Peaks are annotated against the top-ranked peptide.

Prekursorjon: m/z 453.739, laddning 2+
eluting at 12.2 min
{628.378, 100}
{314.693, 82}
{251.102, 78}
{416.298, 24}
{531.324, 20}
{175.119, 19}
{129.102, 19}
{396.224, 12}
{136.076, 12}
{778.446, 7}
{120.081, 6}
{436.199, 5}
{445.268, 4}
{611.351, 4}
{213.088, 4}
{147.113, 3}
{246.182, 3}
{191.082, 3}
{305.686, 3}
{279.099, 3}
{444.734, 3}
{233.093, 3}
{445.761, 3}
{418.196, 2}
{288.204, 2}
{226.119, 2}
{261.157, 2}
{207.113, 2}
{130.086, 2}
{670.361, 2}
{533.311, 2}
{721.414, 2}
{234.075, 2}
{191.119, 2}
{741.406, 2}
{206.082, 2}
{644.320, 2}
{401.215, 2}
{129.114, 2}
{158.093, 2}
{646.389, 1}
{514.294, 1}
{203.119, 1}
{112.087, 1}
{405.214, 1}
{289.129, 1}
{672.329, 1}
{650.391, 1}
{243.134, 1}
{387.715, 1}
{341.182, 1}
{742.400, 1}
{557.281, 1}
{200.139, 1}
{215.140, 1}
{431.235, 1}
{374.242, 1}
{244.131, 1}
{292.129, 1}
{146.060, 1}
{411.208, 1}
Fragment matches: 175.12 (y1) | 288.20 (y2) | 416.30 (y3) | 531.32 (y4) | 628.38 (y5) | 314.69 (y5²⁺) | 396.22 (y6²⁺) | 279.10 (b2) | 158.09 (y1-NH3) | 514.29 (y4-NH3) | 611.35 (y5-NH3) | 305.69 (y5-H2O²⁺) | 387.72 (y6-NH3²⁺) | 251.10 (a2) | 444.73 (precursor-H2O²⁺) | 213.09 (internal PD) | 244.13 (internal DK) | 341.18 (internal PDK) | 112.09 (imm R-NH3) | 129.11 (imm R) | 136.08 (imm Y)
Suggested sequence: DYPDKLR
Confidence: 0.99
Elemental formula: C40H63N11O13 | Explained intensity: 79% | Cleavages seen: 6 of 6 | Order not shown by the fragments: none
Looks chimeric with: KGAYLLNK, charge 2, m/z 453.77; its peaks: 147.11 (y1) | 261.16 (y2) | 374.24 (y3) | 533.31 (b5) | 646.39 (b6) | 650.39 (y5) | 778.45 (y7)

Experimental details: The sample analysed here came from Akkermansia muciniphila ATCC BAA-835. Conditions of this sample: strain: MucT (ATCC BAA-835); material: cells; medium: basal medium; treatment: vehicle control; time: 21 h. Digestion of the proteins employed trypsin. Note that the data were acquired on Orbitrap Exploris 480 with HCD fragmentation.